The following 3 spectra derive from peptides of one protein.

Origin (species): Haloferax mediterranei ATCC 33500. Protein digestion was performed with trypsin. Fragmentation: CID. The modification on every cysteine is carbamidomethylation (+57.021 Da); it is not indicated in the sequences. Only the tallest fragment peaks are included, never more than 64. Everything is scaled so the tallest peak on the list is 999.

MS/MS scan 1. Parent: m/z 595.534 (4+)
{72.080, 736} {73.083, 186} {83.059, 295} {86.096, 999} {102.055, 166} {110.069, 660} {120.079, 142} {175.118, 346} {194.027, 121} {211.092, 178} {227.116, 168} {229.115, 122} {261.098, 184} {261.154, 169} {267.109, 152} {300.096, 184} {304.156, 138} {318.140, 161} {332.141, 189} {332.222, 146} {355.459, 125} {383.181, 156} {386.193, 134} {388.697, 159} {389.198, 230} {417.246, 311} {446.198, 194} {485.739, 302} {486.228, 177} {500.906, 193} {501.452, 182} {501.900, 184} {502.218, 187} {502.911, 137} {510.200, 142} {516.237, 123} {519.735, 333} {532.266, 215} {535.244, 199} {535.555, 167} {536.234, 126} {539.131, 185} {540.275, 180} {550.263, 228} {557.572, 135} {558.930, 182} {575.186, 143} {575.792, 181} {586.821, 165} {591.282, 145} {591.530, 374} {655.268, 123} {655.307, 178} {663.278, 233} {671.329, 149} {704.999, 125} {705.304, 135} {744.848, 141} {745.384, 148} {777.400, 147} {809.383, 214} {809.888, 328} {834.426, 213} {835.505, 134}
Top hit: [Gln->pyro-Glu]-QREEHVEFIEEHGPFDIER (very high)
Labelled peaks:
y1	175.118
y2	304.156
y3	417.246
y4	532.266
y6^2+	388.697
y8^2+	485.739
y9^2+	550.263
y11^2+	671.329
y12^2+	744.848
y13^2+	809.383
b5	663.278
b5^2+	332.141
b7^2+	446.198
b8^2+	519.735
b12^3+	516.237
b13^3+	535.244
precursor-17^4+	591.282
int. VE	229.115
int. EH	267.109
Imm-V	72.080
Imm-L/I	86.096
Imm-E	102.055
Imm-H	110.069
Imm-F	120.079
precursor-17^4+ 13C	591.530
y13^2+ 13C	809.888

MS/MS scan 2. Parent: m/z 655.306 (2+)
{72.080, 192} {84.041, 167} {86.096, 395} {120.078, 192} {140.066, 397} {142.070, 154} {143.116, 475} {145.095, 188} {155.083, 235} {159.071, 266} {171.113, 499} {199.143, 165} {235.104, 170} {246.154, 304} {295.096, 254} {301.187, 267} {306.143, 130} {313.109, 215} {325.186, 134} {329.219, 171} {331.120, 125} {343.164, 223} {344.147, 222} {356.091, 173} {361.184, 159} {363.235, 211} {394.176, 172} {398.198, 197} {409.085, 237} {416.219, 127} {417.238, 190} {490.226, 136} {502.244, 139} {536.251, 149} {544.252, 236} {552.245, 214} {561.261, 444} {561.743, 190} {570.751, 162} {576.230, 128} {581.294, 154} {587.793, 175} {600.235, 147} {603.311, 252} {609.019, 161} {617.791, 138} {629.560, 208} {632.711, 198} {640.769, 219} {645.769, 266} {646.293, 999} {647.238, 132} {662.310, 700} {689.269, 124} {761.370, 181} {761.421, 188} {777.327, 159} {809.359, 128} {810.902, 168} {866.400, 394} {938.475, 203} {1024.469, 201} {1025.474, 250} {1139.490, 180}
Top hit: GLDGTGFTAEDAR (very high)
Labelled peaks:
y2	246.154
y3	361.184
y4	490.226
y5	561.261
y6	662.310
y8	866.400
y10	1024.469
y11	1139.490
b2	171.113
b4	343.164
y11-17^2+	561.743
y12-18^2+	617.791
a2	143.116
precursor-18^2+	646.293
int. TGF	306.143
Imm-L/I	86.096
Imm-F	120.078
y10 13C	1025.474

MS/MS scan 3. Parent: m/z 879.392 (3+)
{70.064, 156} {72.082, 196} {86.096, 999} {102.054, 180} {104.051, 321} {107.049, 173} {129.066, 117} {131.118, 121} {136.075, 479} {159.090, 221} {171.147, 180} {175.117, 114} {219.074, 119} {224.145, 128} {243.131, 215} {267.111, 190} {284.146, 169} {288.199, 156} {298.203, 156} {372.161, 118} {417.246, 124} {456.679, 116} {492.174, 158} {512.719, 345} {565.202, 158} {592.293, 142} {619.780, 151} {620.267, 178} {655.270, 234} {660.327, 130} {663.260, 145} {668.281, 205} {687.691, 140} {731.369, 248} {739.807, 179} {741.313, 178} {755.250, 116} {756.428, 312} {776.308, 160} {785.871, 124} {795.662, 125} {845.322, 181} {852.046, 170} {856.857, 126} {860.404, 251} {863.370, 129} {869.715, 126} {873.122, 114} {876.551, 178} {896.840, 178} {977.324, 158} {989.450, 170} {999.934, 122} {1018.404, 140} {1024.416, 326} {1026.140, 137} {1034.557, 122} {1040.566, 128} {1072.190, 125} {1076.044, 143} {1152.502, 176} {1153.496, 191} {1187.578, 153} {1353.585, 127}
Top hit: EHDIADDDLIESMYEEANEELR (high)
Labelled peaks:
y1	175.117
y2	288.199
y3	417.246
y5	660.327
y6	731.369
y7	860.404
y8	989.450
y9	1152.502
b2	267.111
b9	1024.416
b9^2+	512.719
b12	1353.585
y12-18^2+	741.313
b12-18^2+	668.281
a1	102.054
Imm-L/I	86.096
Imm-M	104.051
Imm-Y	136.075
y9 13C	1153.496

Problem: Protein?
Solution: 2-oxo acid dehydrogenase (oxdhA2, I3R6U4).

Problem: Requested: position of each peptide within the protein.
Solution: GLDGTGFTAEDAR (9-21), EHDIADDDLIESMYEEANEELR (277-298), QREEHVEFIEEHGPFDIER (330-348).

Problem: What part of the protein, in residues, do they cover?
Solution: Coverage 16% (54/348 residues).